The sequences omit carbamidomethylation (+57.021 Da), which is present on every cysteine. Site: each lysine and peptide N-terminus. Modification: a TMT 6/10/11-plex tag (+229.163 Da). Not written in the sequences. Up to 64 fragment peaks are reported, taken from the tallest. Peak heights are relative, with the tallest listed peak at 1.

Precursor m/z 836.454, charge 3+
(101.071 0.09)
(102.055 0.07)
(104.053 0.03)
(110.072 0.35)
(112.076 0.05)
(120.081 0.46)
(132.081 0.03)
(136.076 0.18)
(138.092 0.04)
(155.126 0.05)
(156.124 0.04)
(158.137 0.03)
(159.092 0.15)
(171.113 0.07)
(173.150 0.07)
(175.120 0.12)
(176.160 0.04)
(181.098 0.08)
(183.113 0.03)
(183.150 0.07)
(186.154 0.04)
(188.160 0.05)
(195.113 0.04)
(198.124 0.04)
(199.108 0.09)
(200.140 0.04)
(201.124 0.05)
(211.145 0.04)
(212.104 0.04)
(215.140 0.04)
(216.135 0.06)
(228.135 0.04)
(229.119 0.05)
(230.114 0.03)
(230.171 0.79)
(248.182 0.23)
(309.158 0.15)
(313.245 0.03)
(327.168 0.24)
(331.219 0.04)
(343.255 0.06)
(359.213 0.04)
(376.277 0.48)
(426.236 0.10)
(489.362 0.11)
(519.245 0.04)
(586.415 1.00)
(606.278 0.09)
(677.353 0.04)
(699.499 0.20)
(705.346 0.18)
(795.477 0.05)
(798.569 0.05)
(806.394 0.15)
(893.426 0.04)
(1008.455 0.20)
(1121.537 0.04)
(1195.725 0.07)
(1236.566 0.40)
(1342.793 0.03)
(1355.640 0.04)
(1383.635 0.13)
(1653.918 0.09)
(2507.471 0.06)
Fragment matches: 586.415 (y3) | 230.171 (whole tag) | 376.277 (y1) | 120.081 (immonium F) | 1236.566 (b9) | 327.168 (internal PTQ) | 1008.455 (b7) | 699.499 (y4) | 705.346 (b4) | 309.158 (internal PTQ-H2O) | 806.394 (b5) | 1383.635 (b10) | 489.362 (y2) | 426.236 (internal PTQV) | 606.278 (b3) | 199.108 (internal PT) | 101.071 (immonium Q) | 181.098 (internal PT-H2O) | 102.055 (immonium E) | 183.150 (internal IP-CO) | 171.113 (internal PT-CO) | 201.124 (internal VT) | 229.119 (internal DL) | 798.569 (y5) | 211.145 (internal IP) | 1355.640 (a10) | 359.213 (b1) | 677.353 (a4) | 212.104 (internal TQ-H2O) | 331.219 (a1) | 228.135 (internal QV) | 519.245 (b2) | 1121.537 (b8) | 893.426 (b6) | 200.140 (internal QV-CO) | 230.114 (internal TQ) | 183.113 (internal VT-H2O)
Peptide: ECSVTSDLDFPTQVIPLK
Confidence: very high, 99%
Modified residues: only the fixed ones
Calculated monoisotopic mass: 2506.3395 Da
Intensity explained: 74%
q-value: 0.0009
Protein: Histone-lysine N-methyltransferase EZH2 (EZH2, Q15910)
Position in protein: 82-99
Species: Homo sapiens
Precursor neutral mass: 2506.340 Da
Stretches of unproven order: P11-Q13

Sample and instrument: Organism of origin: Homo sapiens. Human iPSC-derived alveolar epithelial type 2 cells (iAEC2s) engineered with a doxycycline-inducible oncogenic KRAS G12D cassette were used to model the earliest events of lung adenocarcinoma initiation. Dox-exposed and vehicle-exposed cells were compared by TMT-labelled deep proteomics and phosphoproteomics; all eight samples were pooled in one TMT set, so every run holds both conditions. Experimental condition: strain: iPSC line with NKX2-1 GFP and SFTPC tdTomato reporters; material: iPSC-derived alveolar epithelial type 2 cells; genotype: doxycycline-inducible KRAS G12D in AAVS1; extract: whole proteome; tmt mix: doxycycline vs vehicle. Cleaved with trypsin. The data come from Q Exactive HF-X. The software merged each recognised isotope cluster into one peak at charge 1.